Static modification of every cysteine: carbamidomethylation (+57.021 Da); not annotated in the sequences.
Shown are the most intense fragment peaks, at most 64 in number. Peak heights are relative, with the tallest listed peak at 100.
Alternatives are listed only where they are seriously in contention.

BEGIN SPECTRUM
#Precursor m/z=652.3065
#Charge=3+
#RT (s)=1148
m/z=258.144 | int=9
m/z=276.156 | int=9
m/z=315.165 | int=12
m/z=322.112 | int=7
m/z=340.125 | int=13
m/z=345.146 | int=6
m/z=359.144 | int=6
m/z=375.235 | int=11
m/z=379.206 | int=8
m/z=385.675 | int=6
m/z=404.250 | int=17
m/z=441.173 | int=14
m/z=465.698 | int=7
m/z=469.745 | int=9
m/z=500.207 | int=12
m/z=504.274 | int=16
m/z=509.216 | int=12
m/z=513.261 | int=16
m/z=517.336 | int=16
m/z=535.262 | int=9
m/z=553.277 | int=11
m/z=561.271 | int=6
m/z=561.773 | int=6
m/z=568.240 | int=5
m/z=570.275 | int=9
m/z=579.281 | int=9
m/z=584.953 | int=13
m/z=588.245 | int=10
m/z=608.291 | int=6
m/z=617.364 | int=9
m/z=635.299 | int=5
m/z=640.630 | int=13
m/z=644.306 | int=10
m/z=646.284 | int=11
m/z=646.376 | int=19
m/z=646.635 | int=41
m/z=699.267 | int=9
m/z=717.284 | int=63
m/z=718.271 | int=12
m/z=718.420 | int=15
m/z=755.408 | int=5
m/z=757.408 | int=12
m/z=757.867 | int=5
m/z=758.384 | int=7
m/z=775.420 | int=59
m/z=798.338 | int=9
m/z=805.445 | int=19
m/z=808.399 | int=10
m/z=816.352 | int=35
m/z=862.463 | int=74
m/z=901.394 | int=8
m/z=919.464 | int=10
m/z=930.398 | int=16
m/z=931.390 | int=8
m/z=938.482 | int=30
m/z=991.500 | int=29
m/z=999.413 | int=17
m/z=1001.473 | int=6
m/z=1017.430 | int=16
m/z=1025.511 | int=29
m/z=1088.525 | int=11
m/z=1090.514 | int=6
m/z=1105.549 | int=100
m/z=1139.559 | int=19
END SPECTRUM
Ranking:
- DSHTFEVNSYEELKEK [99%]
Mods: none
Molecular formula: C85H127N21O32
Calculated mass: 1953.8956 Da
Precursor error: +1.1 ppm
Intensity explained: 57%
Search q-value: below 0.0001
Protein: Proline--tRNA ligase (proS, Q1CXV1)
Protein positions: 409-424
Taxon: Myxococcus xanthus
Measured neutral mass: 1953.898 Da
Order not fixed by the main ion series: D1-S2, E15-K16
Peak labels: b6 (717.284) | y6 (775.420) | precursor-17^3 (646.635) | b7 (816.352) | y7 (938.482) | y8 (1025.511) | y5 (646.376) | y9 (1139.559) | y3 (404.250) | b9-18 (999.413) | b8 (930.398) | y4 (517.336) | b9 (1017.430) | y8^2 (513.261) | b4 (441.173) | b3 (340.125) | y14^3 (584.953) | b9^2 (509.216) | y6-18 (757.408) | b9-18^2 (500.207) | y13^2 (808.399) | b5 (588.245) | y7^2 (469.745) | b7-18 (798.338) | y9^2 (570.275) | y2 (276.156) | y2-18 (258.144) | b6-18 (699.267) | y6-18^2 (379.206) | b3-18 (322.112) | y6-17 (758.384) | b8^2 (465.698) | b6^2 (359.144) | y9-17^2 (561.773) | y9-18^2 (561.271) | y12^2 (757.867)

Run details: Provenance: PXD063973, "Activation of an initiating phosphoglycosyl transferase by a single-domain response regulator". The sample is from Myxococcus xanthus DK 1622. Sample details: strain: DK1622 background; material: cells. Enzymatic digestion was performed using trypsin. Fragment spectra were generated by HCD and measured on Orbitrap Exploris 480.